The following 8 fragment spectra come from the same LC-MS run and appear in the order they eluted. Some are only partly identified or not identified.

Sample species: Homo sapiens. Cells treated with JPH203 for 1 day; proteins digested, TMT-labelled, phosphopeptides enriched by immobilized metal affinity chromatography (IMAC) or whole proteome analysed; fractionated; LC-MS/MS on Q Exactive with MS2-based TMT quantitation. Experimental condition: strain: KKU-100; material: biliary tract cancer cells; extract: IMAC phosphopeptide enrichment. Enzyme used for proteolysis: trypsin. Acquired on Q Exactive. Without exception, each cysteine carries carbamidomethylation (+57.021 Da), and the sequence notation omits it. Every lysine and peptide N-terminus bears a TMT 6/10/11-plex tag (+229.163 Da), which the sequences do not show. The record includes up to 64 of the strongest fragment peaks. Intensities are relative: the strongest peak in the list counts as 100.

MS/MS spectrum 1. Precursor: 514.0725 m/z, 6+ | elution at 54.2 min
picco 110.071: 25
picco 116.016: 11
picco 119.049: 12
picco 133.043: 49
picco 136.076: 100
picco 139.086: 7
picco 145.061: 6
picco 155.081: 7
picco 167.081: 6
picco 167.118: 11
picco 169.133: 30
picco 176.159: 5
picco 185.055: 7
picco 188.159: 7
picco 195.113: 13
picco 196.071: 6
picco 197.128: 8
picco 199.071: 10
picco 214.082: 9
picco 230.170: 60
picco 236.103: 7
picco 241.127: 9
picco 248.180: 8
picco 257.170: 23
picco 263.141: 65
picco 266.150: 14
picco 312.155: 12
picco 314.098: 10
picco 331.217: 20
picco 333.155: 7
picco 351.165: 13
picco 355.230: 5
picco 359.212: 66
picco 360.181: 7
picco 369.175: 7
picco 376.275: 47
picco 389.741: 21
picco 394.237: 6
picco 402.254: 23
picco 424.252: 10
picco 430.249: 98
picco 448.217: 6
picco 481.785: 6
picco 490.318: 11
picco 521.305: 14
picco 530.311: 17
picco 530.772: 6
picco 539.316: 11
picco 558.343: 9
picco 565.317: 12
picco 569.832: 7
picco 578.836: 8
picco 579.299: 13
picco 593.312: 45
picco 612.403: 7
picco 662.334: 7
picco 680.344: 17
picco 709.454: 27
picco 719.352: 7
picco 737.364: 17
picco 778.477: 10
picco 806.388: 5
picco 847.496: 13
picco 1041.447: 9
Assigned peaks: 110.071 [immonium H] | 133.043 [immonium C(cam)] | 136.076 [immonium Y] | 145.061 [int SG] | 155.081 [int GP] | 167.118 [int PP-CO] | 169.133 [int PV-CO] | 195.113 [int PP] | 197.128 [int PV] | 230.170 [tag ion] | 257.170 [y2++] | 312.155 [int PVD] | 331.217 [a1] | 355.230 [y4++] | 359.212 [b1] | 369.175 [int GPVD] | 376.275 [y1] | 389.741 [y5-H3PO4++] | 402.254 [a2] | 430.249 [b2] | 481.785 [y7-H3PO4++] | 530.311 [y8-H3PO4++] | 530.772 [y7++] | 565.317 [a3] | 578.836 [y9-H3PO4++] | 579.299 [y8++] | 593.312 [b3] | 612.403 [y3] | 662.334 [b4-H2O] | 680.344 [b4] | 709.454 [y4] | 719.352 [b5-H2O] | 737.364 [b5] | 778.477 [y5-H3PO4] | 1041.447 [b8]
Peptide call: EAYSGCSGPVDSECPPPPSS(ph)PVHK, probability 0.99
Precursor mass error: +1.4 ppm
Stretches of unproven order: C6-G8, P9-P16, P18-S20

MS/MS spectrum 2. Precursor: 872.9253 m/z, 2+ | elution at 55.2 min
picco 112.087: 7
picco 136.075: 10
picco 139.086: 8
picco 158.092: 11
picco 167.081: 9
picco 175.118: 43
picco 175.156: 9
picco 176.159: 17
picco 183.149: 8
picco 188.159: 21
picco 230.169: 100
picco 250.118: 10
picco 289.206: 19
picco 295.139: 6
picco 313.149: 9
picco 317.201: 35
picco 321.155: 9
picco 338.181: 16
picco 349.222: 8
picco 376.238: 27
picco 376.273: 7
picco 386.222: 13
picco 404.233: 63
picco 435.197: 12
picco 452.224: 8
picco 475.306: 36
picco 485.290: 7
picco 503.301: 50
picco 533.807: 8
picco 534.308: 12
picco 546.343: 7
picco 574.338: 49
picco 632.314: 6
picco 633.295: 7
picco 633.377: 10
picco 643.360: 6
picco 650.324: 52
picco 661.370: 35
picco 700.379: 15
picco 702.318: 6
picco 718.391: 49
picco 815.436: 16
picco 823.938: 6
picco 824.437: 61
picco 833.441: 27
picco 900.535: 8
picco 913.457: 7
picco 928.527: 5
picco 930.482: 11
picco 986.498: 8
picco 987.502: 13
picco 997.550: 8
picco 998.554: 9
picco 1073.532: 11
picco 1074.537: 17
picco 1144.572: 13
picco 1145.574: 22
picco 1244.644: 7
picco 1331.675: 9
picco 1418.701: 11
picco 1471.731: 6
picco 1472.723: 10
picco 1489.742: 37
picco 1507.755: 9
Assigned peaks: 112.087 [immonium R-NH3] | 136.075 [immonium Y] | 158.092 [y1-NH3] | 175.118 [y1] | 230.169 [tag ion] | 289.206 [a1] | 295.139 [int PTN-H2O] | 313.149 [int PTN] | 317.201 [b1] | 321.155 [y2-NH3] | 338.181 [y2] | 376.238 [a2] | 386.222 [b2-H2O] | 404.233 [b2] | 435.197 [y3-NH3] | 452.224 [y3] | 475.306 [a3] | 485.290 [b3-H2O] | 503.301 [b3] | 546.343 [a4] | 574.338 [b4] | 632.314 [y5-H2O] | 633.295 [y5-NH3] | 633.377 [a5] | 643.360 [b5-H2O] | 650.324 [y5] | 661.370 [b5] | 700.379 [b6-H2O] | 718.391 [b6] | 815.436 [b7] | 823.938 [precursor-H3PO4++] | 900.535 [a8] | 928.527 [b8] | 986.498 [y9-H3PO4] | 997.550 [b9-H3PO4] | 998.554 [b9-H3PO4 M+1] | 1073.532 [y10-H3PO4] | 1144.572 [y11-H3PO4]
Peptide call: SSVASGPIS(ph)PTNYR, probability 0.99
Precursor mass error: -2.0 ppm
Stretches of unproven order: P10-T11

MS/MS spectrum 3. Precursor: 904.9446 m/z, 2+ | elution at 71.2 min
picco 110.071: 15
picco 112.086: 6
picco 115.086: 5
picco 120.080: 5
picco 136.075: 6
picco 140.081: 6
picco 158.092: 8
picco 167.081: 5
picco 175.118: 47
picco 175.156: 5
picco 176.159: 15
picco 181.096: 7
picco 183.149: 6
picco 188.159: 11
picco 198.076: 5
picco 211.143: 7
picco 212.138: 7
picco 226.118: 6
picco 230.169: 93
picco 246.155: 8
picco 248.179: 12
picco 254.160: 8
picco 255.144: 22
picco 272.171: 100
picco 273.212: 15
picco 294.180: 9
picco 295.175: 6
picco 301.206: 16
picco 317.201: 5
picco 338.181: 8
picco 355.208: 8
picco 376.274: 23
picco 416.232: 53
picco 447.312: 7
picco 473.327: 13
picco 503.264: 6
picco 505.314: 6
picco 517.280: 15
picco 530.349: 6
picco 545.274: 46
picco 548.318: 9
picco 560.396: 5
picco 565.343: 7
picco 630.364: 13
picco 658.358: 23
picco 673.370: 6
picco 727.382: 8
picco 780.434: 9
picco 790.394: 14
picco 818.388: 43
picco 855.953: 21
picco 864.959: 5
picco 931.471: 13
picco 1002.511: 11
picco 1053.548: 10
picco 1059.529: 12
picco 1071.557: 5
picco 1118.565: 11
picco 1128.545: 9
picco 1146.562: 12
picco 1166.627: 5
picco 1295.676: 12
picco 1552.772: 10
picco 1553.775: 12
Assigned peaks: 112.086 [immonium R-NH3] | 158.092 [y1-NH3] | 175.118 [y1] | 183.149 [int PL-CO] | 211.143 [int PL] | 230.169 [tag ion] | 254.160 [y2-H2O] | 255.144 [y2-NH3] | 272.171 [y2] | 273.212 [a1] | 301.206 [b1] | 355.208 [y3-H3PO4] | 416.232 [b2] | 517.280 [a3] | 545.274 [b3] | 565.343 [y5-H3PO4] | 630.364 [a4] | 658.358 [b4] | 780.434 [y8-H3PO4] | 790.394 [a5] | 818.388 [b5] | 855.953 [precursor-H3PO4++] | 931.471 [b6] | 1002.511 [b7] | 1053.548 [y10-H3PO4] | 1059.529 [b8] | 1118.565 [a9] | 1128.545 [b9-H2O] | 1146.562 [b9] | 1166.627 [y11-H3PO4] | 1295.676 [y12-H3PO4]
Peptide call: ADEICIAGSPLT(ph)PR, probability 0.99
Precursor mass error: +0.2 ppm
Stretches of unproven order: P10-T12

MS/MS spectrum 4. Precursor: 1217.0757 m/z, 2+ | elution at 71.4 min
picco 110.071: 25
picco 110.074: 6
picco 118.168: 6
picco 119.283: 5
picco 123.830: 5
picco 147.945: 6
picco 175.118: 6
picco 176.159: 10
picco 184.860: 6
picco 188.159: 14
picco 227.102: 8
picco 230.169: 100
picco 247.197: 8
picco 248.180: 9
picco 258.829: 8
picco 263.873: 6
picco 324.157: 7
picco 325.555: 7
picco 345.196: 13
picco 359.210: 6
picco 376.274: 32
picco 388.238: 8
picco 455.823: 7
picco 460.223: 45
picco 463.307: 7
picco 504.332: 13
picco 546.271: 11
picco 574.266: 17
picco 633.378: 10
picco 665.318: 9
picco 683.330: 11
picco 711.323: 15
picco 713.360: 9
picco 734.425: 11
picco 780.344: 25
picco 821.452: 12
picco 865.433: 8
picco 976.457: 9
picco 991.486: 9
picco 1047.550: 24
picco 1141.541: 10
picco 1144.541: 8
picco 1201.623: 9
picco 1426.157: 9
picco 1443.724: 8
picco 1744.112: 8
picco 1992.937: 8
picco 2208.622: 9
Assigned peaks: 110.071 [immonium H] | 227.102 [int PE] | 230.169 [tag ion] | 345.196 [b1] | 376.274 [y1] | 460.223 [b2] | 504.332 [y2] | 546.271 [a3] | 574.266 [b3] | 633.378 [y3] | 683.330 [a4] | 711.323 [b4] | 713.360 [y10-NH3++] | 734.425 [y4] | 780.344 [b5-H3PO4] | 821.452 [y5] | 1047.550 [y7] | 1141.541 [b8-H3PO4]
Peptide call: DDNHS(ph)LTFFPESTEQK, probability 0.75; else DDNHSLT(ph)FFPESTEQK, probability 0.20

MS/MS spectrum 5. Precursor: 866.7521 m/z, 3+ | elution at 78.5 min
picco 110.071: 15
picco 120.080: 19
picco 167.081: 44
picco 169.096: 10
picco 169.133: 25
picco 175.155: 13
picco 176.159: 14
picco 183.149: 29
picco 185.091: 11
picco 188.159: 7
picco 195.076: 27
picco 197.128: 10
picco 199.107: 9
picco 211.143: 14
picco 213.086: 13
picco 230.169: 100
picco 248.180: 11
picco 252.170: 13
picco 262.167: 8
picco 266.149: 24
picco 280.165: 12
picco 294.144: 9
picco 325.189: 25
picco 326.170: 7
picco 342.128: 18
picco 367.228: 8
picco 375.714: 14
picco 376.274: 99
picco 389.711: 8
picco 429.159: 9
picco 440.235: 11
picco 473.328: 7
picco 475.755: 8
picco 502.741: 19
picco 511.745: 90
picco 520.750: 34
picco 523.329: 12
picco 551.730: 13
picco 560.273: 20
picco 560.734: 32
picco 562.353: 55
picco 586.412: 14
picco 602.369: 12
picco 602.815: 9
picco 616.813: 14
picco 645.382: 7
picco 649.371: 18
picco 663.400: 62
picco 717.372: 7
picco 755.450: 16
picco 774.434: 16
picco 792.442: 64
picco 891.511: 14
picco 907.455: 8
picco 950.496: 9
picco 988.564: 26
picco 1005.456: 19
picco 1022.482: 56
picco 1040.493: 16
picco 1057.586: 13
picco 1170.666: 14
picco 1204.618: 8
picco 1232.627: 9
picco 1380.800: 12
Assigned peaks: 110.071 [immonium H] | 169.133 [int PV-CO] | 183.149 [int PL-CO] | 185.091 [int DP-CO] | 197.128 [int PV] | 211.143 [int PL] | 213.086 [int DP] | 230.169 [tag ion] | 262.167 [b2++] | 325.189 [b4-H3PO4++] | 326.170 [int DPL] | 342.128 [int EDP] | 367.228 [b1] | 376.274 [y1] | 389.711 [b5-H3PO4++] | 511.745 [b7-H3PO4++] | 523.329 [b2] | 551.730 [b7-H2O++] | 560.273 [b8-H3PO4++] | 560.734 [b7++] | 562.353 [y2] | 616.813 [b9-H3PO4++] | 649.371 [b4-H3PO4] | 663.400 [y3] | 774.434 [y4-H2O] | 792.442 [y4] | 891.511 [y5] | 907.455 [b6-H3PO4] | 988.564 [y6] | 1022.482 [b7-H3PO4] | 1057.586 [y7-H3PO4] | 1170.666 [y8-H3PO4] | 1232.627 [b9-H3PO4] | 1380.800 [y10-H3PO4]
Peptide call: HRGS(ph)EEDPLLS(ph)PVETWK, probability 0.99
Precursor mass error: +0.4 ppm
Stretches of unproven order: G3-D7, P8-S11

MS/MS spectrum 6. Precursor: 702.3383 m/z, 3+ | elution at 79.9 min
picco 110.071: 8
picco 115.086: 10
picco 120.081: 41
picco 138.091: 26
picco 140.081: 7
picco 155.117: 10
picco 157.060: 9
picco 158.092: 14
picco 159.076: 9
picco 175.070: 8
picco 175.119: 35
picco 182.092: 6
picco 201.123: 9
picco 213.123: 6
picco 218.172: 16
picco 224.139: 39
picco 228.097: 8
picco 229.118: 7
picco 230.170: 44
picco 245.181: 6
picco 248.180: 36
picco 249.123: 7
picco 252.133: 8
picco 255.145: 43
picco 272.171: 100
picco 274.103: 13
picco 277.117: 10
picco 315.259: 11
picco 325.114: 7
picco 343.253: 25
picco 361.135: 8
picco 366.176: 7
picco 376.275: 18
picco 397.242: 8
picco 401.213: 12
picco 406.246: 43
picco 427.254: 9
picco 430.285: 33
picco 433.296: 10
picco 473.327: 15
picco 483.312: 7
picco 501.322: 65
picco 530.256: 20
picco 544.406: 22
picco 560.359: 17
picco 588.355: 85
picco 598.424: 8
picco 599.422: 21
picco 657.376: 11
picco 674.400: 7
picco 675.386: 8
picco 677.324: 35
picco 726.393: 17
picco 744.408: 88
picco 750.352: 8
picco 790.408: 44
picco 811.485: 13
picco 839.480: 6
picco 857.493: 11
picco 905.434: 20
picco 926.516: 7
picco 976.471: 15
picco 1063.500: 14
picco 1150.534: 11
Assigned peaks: 120.081 [immonium F] | 157.060 [int SS-H2O] | 158.092 [y1-NH3] | 159.076 [int SA] | 175.070 [int SS] | 175.119 [y1] | 201.123 [int IS] | 229.118 [int DL] | 230.170 [tag ion] | 249.123 [int FE-CO] | 255.145 [y2-NH3] | 272.171 [y2] | 274.103 [int SAD] | 277.117 [int FE] | 315.259 [a1] | 343.253 [b1] | 361.135 [int SSAD] | 401.213 [y3] | 430.285 [b2] | 473.327 [a3] | 483.312 [b3-H2O] | 501.322 [b3] | 530.256 [y4] | 560.359 [a4] | 588.355 [b4] | 657.376 [b5-H2O] | 675.386 [b5] | 677.324 [y5] | 744.408 [b6-H3PO4] | 790.408 [y6] | 857.493 [b7-H3PO4] | 905.434 [y7] | 976.471 [y8] | 1063.500 [y9] | 1150.534 [y10]
Peptide call: LSASSS(ph)ISSADLFEEPR, probability 0.85; else LSASSSIS(ph)SADLFEEPR, probability 0.05; else LSASS(ph)SISSADLFEEPR, probability 0.05
Precursor mass error: +0.1 ppm
Stretches of unproven order: S6-I7

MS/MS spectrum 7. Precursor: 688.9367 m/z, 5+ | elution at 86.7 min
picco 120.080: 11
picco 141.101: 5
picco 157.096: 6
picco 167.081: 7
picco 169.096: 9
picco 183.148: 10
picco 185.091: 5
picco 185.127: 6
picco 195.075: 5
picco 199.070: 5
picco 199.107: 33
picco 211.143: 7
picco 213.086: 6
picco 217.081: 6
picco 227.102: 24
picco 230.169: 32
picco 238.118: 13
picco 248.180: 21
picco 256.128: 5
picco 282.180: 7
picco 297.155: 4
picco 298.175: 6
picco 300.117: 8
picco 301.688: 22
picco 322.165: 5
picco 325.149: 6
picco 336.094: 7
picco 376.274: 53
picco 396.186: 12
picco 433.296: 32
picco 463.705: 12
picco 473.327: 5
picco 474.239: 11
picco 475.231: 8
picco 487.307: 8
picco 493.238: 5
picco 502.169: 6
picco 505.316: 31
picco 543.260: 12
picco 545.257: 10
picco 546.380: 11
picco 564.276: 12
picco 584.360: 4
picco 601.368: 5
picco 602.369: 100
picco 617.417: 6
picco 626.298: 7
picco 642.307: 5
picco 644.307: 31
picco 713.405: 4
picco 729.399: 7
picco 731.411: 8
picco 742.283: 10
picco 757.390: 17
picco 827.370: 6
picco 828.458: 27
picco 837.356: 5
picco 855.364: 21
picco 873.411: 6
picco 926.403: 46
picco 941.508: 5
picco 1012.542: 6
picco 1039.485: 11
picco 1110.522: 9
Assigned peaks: 141.101 [int PA-CO] | 157.096 [int VG] | 167.081 [int SP-H2O] | 169.096 [int PA] | 183.148 [int PL-CO] | 185.091 [int SP] | 185.127 [int LA] | 199.070 [int SE-H2O] | 199.107 [int TP] | 211.143 [int PL] | 217.081 [int SE] | 227.102 [int PE] | 230.169 [tag ion] | 238.118 [int PAS-H2O] | 256.128 [int PAS] | 282.180 [int PLA] | 301.688 [y3++] | 376.274 [y1] | 474.239 [b2] | 487.307 [y2-H2O] | 505.316 [y2] | 543.260 [b3-H3PO4] | 584.360 [y3-H2O] | 602.369 [y3] | 644.307 [b4-H3PO4] | 713.405 [y4-H2O] | 731.411 [y4] | 742.283 [b4] | 757.390 [b5-H3PO4] | 827.370 [a5] | 828.458 [y5] | 837.356 [b5-H2O] | 855.364 [b5] | 926.403 [b6] | 941.508 [b7-H3PO4] | 1012.542 [b8-H3PO4] | 1039.485 [b7] | 1110.522 [b8]
Peptide call: EDS(ph)TLALAVGSES(ph)PLATPASPSAAPEPEK, probability 0.35; else EDS(ph)TLALAVGSESPLAT(ph)PASPSAAPEPEK, probability 0.20; else EDS(ph)TLALAVGSESPLATPAS(ph)PSAAPEPEK, probability 0.15; else EDS(ph)TLALAVGS(ph)ESPLATPASPSAAPEPEK, probability 0.10; else something else, probability 0.20

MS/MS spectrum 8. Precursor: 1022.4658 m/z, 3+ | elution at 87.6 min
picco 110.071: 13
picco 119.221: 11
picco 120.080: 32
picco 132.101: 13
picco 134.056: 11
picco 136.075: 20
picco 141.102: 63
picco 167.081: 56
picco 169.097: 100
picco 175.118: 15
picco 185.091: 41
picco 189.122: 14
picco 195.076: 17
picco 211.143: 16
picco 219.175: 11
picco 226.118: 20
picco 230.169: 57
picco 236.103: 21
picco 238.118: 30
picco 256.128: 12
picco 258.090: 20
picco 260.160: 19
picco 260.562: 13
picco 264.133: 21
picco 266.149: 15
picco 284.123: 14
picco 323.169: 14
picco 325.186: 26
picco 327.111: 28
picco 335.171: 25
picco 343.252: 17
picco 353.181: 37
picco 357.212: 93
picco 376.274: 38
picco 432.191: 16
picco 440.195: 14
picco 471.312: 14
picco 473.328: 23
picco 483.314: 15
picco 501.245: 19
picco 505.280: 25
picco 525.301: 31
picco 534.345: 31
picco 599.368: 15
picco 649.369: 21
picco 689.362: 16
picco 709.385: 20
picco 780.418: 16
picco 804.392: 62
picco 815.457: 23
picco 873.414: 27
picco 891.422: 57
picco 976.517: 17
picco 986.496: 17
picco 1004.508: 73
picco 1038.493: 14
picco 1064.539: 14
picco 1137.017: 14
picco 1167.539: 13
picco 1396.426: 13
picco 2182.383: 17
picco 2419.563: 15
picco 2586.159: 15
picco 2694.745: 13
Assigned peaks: 132.101 [y1] | 189.122 [y2] | 226.118 [int PAG] | 230.169 [tag ion] | 238.118 [int APS-H2O] | 256.128 [int APS] | 260.160 [y3] | 266.149 [int PAP] | 353.181 [int PAPS] | 357.212 [y4] | 432.191 [int CSLA] | 505.280 [b3] | 525.301 [y6] | 689.362 [b5] | 709.385 [y8] | 780.418 [y9] | 804.392 [b6] | 873.414 [b7-H2O] | 891.422 [b7] | 976.517 [a8] | 986.496 [b8-H2O] | 1004.508 [b8]
Peptide call: STSPSDSLPCSLAGS(ph)PAPS(ph)PAPSPAPAGL, probability 0.40; else STSPSDSLPCS(ph)LAGSPAPS(ph)PAPSPAPAGL, probability 0.30; else STSPSDSLPCS(ph)LAGS(ph)PAPSPAPSPAPAGL, probability 0.15; else something else, probability 0.15